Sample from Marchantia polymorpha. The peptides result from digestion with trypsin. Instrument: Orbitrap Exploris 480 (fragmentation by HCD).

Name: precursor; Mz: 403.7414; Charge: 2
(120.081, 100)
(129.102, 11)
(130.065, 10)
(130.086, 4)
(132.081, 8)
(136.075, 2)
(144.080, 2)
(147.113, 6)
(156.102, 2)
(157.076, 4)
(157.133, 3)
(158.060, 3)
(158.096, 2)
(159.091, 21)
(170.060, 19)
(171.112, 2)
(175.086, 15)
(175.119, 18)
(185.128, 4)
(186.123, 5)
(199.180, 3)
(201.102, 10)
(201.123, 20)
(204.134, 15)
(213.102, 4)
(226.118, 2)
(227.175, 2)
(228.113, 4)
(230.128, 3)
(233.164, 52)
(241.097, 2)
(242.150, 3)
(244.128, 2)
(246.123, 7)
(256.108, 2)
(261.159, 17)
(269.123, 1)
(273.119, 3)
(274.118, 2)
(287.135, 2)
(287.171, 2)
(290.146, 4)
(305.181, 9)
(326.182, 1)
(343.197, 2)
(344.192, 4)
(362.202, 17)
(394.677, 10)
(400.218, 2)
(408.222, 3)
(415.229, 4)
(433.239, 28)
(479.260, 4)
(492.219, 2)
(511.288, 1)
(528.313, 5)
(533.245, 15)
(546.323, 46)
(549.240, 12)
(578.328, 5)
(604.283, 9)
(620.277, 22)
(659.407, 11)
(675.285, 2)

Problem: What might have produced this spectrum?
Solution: FLLAGTGK
Certainty: very high, 99%

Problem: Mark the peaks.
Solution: immonium F 120.081, y1-H2O 129.102, y1-NH3 130.086, y1 147.113, internal LA-CO 157.133, internal LA 185.128, y2-H2O 186.123, internal LL-CO 199.180, y2 204.134, internal LL 227.175, a2 233.164, internal LAG 242.150, b2 261.159, internal AGTG 287.135, y3-H2O 287.171, y3 305.181, internal LAGT 343.197, y4-H2O 344.192, y4 362.202, y5-H2O 415.229, y5 433.239, y6-H2O 528.313, y6 546.323, y7 659.407

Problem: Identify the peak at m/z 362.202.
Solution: m/z 362.202 corresponds to y4, i.e. the last 4 residues (GTGK), charge 1+.

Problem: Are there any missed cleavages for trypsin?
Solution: No.

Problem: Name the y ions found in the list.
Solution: y1, y2, y3, y4, y5, y6 and y7.

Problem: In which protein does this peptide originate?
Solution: EamA domain-containing protein (AXG93_4773s1350, A0A176WLH9), residues 26 to 33; number of other genes with the same peptide: 1.